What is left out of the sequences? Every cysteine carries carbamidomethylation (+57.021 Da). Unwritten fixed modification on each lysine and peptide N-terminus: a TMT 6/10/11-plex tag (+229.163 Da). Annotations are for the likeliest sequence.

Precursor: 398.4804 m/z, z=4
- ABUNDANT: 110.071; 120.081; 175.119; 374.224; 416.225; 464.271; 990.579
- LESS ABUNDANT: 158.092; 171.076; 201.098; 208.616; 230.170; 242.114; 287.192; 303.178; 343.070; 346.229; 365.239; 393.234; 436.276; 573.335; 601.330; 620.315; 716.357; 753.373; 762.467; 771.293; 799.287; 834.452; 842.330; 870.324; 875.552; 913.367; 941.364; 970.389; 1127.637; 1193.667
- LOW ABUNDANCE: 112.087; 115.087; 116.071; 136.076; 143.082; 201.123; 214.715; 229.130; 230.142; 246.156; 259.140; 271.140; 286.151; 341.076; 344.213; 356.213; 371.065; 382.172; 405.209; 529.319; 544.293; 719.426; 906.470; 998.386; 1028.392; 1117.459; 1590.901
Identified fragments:
175.12	y1
405.21	y3
762.47	y4
875.55	y5
990.58	y6
1127.64	y7
393.23	b1
464.27	b2
601.33	b3
716.36	b4
158.09	y1-NH3
286.15	y2-H2O
365.24	a1
436.28	a2
573.34	a3
1590.90	precursor
110.07	imm H
112.09	imm R-NH3
136.08	imm Y
230.17	whole tag
Peptide matches:
#1 YAHDLKTER, 99%
Modified residues: only the fixed ones | Precursor error: -0.4 ppm | Share of listed intensity explained: 43% | Bond coverage: 7 of 8 | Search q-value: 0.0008 | Protein's organism: Homo sapiens | Residues whose order the peaks leave open: T7-E8

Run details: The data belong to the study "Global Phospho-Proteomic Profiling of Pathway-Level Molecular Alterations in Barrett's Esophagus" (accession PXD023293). Sample from Homo sapiens. Protease for the digest: trypsin. Data were collected on Q Exactive HF-X. These are deconvoluted peaks, so an ion of higher charge, the precursor included, can appear at its 1+ m/z.